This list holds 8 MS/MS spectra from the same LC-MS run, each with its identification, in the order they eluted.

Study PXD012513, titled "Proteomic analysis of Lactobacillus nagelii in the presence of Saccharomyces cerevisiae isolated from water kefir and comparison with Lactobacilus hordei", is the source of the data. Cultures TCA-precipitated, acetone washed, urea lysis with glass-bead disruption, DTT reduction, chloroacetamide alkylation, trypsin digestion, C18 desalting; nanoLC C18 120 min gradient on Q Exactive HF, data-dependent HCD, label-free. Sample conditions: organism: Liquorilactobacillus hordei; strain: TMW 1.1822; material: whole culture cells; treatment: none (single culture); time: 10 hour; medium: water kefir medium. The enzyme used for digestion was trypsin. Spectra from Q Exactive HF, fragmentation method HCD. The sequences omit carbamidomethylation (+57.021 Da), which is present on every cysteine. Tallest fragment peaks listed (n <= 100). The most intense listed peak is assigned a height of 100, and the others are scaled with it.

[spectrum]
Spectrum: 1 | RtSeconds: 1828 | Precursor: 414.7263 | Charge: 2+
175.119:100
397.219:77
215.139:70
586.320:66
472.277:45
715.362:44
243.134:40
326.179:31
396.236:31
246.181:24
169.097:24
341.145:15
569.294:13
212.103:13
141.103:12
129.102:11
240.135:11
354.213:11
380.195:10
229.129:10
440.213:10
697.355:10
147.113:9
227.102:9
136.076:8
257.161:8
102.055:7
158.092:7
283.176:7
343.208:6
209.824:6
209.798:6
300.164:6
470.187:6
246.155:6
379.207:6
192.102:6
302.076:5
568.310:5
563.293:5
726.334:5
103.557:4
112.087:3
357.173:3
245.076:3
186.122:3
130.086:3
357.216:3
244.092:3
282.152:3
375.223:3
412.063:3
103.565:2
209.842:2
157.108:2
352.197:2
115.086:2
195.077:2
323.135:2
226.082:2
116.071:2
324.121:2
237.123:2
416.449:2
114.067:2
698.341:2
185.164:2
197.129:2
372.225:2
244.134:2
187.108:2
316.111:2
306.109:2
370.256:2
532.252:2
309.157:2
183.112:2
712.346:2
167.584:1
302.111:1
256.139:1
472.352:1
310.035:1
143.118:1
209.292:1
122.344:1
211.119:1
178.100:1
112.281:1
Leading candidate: LENPEVK (confidence 99%)
Mods: none
Chemical formula: C36H61N9O13
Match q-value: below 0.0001
Observed mass: 827.438 Da
Residues whose order the peaks leave open: none
Peak identities:
102.06 → immonium E
129.10 → y1-H2O
130.09 → y1-NH3
147.11 → y1
215.14 → a2
243.13 → b2
246.18 → y2
323.14 → int. ENP-H2O
341.15 → int. ENP
357.17 → b3
357.22 → y3-H2O
375.22 → y3
440.21 → int. NPEV
470.19 → int. ENPE
472.28 → y4
568.31 → y5-H2O
569.29 → y5-NH3
586.32 → y5
697.36 → y6-H2O
698.34 → y6-NH3
715.36 → y6

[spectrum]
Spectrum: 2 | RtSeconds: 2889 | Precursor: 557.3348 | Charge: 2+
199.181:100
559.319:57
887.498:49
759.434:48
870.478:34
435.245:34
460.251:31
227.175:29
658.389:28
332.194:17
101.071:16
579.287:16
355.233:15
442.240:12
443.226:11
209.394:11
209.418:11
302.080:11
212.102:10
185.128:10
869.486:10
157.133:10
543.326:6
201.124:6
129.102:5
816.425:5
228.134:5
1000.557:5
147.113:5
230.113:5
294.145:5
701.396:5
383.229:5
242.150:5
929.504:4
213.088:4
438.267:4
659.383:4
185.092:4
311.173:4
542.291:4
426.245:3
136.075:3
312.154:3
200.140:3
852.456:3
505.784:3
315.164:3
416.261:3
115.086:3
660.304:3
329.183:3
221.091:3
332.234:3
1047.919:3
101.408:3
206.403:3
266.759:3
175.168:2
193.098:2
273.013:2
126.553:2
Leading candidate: LIQTVVQNAK (confidence 99%)
Mods: none
Chemical formula: C49H88N14O15
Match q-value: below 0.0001
Organism: Liquorilactobacillus hordei
Observed mass: 1112.655 Da
Residues whose order the peaks leave open: N8-A9
Peak identities:
101.07 → immonium Q
129.10 → y1-H2O
147.11 → y1
199.18 → a2
200.14 → y2-H2O
201.12 → y2-NH3
212.10 → int. QT-H2O
227.18 → b2
228.13 → int. VQ
230.11 → int. QT
242.15 → int. IQ
311.17 → int. QTV-H2O
315.16 → y3-NH3
329.18 → int. QTV
332.19 → y3
355.23 → b3
435.25 → y8-H2O++
438.27 → b4-H2O
442.24 → y4-H2O
443.23 → y4-NH3
460.25 → y4
542.29 → y5-NH3
559.32 → y5
658.39 → y6
759.43 → y7
869.49 → y8-H2O
887.50 → y8

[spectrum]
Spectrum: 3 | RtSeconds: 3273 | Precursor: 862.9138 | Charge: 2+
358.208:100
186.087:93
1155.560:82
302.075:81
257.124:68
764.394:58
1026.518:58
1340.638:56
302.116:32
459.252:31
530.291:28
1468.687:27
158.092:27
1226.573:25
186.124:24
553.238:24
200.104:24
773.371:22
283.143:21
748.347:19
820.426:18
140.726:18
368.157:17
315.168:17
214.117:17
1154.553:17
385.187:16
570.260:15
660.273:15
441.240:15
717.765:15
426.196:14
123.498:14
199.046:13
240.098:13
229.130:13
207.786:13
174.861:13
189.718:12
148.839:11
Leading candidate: NAAQNAEYVAYATPNK (confidence 99%)
Mods: none
Chemical formula: C75H113N21O26
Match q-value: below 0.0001
Organism: Liquorilactobacillus hordei
Observed mass: 1723.813 Da
Residues whose order the peaks leave open: N1-A2, N5-A6, Y8-V9, A10-Y11, P14-K16
Peak identities:
158.09 → a2
186.09 → b2
200.10 → int. AQ
229.13 → a3
240.10 → b3-NH3
257.12 → b3
358.21 → y3
368.16 → b4-NH3
385.19 → b4
441.24 → y4-H2O
459.25 → y4
530.29 → y5
553.24 → b6-NH3
570.26 → b6
764.39 → y7
1026.52 → y9
1155.56 → y10
1340.64 → y12
1468.69 → y13

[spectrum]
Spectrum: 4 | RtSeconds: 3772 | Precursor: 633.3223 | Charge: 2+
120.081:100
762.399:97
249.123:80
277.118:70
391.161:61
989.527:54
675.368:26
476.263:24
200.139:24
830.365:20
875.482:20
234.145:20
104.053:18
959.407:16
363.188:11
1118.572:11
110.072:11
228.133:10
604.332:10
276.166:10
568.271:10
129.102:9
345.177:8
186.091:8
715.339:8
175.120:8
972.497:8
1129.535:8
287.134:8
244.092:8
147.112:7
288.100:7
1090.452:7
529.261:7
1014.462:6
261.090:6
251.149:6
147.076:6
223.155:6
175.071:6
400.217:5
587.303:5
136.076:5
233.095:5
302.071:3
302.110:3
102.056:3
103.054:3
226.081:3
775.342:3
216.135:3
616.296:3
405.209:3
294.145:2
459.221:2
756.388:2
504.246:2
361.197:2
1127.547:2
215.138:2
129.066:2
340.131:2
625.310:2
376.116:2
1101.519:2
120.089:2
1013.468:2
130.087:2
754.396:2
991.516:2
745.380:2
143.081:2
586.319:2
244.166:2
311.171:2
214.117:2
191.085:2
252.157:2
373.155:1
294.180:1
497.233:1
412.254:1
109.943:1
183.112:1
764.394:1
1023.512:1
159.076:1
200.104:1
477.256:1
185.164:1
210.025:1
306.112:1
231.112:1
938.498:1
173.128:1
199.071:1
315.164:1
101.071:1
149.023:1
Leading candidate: FENISAQLESK (confidence 99%)
Mods: none
Chemical formula: C55H88N14O20
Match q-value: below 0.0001
Organism: Liquorilactobacillus hordei
Observed mass: 1264.630 Da
Residues whose order the peaks leave open: Q7-L8
Peak identities:
101.07 → immonium Q
102.06 → immonium E
120.08 → immonium F
129.10 → y1-H2O
130.09 → y1-NH3
147.11 → y1
159.08 → int. SA
200.10 → int. AQ
200.14 → int. NI-CO
216.14 → y2-H2O
226.08 → int. EN-H2O
228.13 → int. NI
234.15 → y2
244.09 → int. EN
249.12 → a2
277.12 → b2
287.13 → int. SAQ
315.16 → int. NIS
345.18 → y3-H2O
363.19 → y3
373.16 → b3-H2O
391.16 → b3
400.22 → int. ISAQ
504.25 → b4
586.32 → y5-H2O
587.30 → y5-NH3
604.33 → y5
675.37 → y6
745.38 → y7-NH3
762.40 → y7
875.48 → y8
972.50 → y9-NH3
989.53 → y9
1101.52 → b10-H2O
1118.57 → y10

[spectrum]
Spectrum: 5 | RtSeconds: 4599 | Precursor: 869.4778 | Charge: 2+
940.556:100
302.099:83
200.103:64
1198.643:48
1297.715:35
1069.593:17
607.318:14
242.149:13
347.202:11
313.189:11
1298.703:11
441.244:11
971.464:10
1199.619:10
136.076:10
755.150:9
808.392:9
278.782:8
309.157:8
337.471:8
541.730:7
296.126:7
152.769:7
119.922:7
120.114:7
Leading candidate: AQLQVEEPGQVVLTAR (confidence 90%)
Mods: none
Chemical formula: C75H128N22O25
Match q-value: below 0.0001
Organism: Liquorilactobacillus hordei
Observed mass: 1736.941 Da
Residues whose order the peaks leave open: A1-Q2, P8-L13, T14-R16
Peak identities:
200.10 → b2
242.15 → int. QL
313.19 → b3
347.20 → y3
441.24 → b4
940.56 → y9
1069.59 → y10
1198.64 → y11
1297.72 → y12

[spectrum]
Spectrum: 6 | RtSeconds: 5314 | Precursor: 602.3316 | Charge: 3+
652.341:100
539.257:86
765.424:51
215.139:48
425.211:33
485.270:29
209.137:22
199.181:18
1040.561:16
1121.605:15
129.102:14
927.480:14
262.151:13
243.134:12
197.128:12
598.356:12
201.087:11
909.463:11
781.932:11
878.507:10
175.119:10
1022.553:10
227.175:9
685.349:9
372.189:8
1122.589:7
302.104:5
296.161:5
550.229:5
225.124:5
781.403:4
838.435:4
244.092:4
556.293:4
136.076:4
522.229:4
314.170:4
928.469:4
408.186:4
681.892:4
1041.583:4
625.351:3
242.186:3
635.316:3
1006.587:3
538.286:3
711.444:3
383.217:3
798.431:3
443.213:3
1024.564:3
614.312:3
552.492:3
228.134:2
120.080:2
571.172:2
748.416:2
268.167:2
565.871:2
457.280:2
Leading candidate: ELAELKDGAILLNYSR (confidence 99%)
Mods: none
Chemical formula: C80H133N21O26
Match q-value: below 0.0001
Organism: Liquorilactobacillus hordei
Observed mass: 1803.973 Da
Residues whose order the peaks leave open: E1-L2, D7-A9
Peak identities:
136.08 → immonium Y
175.12 → y1
199.18 → int. IL-CO
201.09 → int. AE
215.14 → a2
225.12 → b2-H2O
227.18 → int. IL
228.13 → int. LN
242.19 → int. LK
243.13 → b2
244.09 → int. DGA
262.15 → y2
296.16 → b3-H2O
314.17 → b3
372.19 → int. KDGA
383.22 → y6++
408.19 → y3-NH3
425.21 → y3
443.21 → b4
522.23 → y4-NH3
538.29 → b5-H2O
539.26 → y4
556.29 → b5
625.35 → y11++
635.32 → y5-NH3
652.34 → y5
681.89 → y12++
765.42 → y6
781.40 → b7-H2O
781.93 → y14++
838.44 → b8-H2O
878.51 → y7
909.46 → b9-H2O
927.48 → b9
1022.55 → b10-H2O
1040.56 → b10
1121.61 → y10

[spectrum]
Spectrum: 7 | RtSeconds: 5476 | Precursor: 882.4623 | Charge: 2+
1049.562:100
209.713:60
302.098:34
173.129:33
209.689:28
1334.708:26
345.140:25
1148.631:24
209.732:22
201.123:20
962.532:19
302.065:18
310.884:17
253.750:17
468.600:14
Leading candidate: TVASADAVSGTWTAVLSK (confidence 90%)
Mods: none
Chemical formula: C77H126N20O27
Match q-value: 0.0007
Organism: Liquorilactobacillus hordei
Observed mass: 1762.910 Da
Residues whose order the peaks leave open: T1-V2, A3-A7, G10-K18
Peak identities:
173.13 → a2
201.12 → b2
345.14 → int. ASAD
962.53 → y9
1049.56 → y10
1148.63 → y11

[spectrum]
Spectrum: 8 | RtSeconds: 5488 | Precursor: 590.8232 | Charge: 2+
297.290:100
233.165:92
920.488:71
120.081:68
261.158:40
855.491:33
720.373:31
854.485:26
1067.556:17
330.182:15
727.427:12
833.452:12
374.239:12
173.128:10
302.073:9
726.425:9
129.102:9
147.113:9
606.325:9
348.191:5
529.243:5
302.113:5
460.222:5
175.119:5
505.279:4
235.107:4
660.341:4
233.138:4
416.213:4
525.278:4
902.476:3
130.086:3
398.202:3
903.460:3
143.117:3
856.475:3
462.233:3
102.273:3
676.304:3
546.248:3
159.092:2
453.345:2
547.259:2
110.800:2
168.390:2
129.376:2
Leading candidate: LFSINTMLNK (confidence 99%)
Mods: none
Chemical formula: C53H89N13O15S
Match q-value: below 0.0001
Organism: Liquorilactobacillus hordei
Observed mass: 1179.632 Da
Residues whose order the peaks leave open: none
Peak identities:
120.08 → immonium F
129.10 → y1-H2O
130.09 → y1-NH3
147.11 → y1
233.17 → a2
235.11 → int. FS
261.16 → b2
330.18 → b3-H2O
348.19 → b3
374.24 → y3
416.21 → int. SINT
460.22 → int. INTM
462.23 → int. FSIN
505.28 → y4
525.28 → y9-H2O++
606.33 → y5
720.37 → y6
833.45 → y7
902.48 → b8-H2O
903.46 → b8-NH3
920.49 → b8
1067.56 → y9